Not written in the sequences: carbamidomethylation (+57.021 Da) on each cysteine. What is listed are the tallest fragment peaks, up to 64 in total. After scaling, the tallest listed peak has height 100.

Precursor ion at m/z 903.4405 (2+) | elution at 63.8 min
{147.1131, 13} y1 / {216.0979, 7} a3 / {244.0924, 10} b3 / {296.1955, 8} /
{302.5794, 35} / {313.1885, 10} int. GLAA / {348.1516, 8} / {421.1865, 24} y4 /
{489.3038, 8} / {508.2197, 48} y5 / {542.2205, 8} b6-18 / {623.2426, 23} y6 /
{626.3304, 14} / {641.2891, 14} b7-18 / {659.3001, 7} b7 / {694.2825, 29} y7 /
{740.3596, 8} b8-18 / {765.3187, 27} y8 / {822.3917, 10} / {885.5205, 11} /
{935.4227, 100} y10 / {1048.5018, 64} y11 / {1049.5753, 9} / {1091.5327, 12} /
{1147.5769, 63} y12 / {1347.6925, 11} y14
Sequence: AGDSQTVVIGLAADSGCGK, 0.99
Modified residues: only the fixed ones
Elemental formula: C73H124N22O29S
Monoisotopic mass: 1804.8625 Da
Share of listed intensity explained: 80%
Backbone bonds with an ion: 11 of 18
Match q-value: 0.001
Species: Cajanus cajan
Specificity: one end was not made by the enzyme

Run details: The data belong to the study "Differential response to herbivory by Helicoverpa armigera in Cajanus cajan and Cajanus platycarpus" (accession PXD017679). The biological material was derived from Cajanus cajan. Experimental condition: material: leaf. Digestion protease: trypsin. The instrument was Q Exactive HF.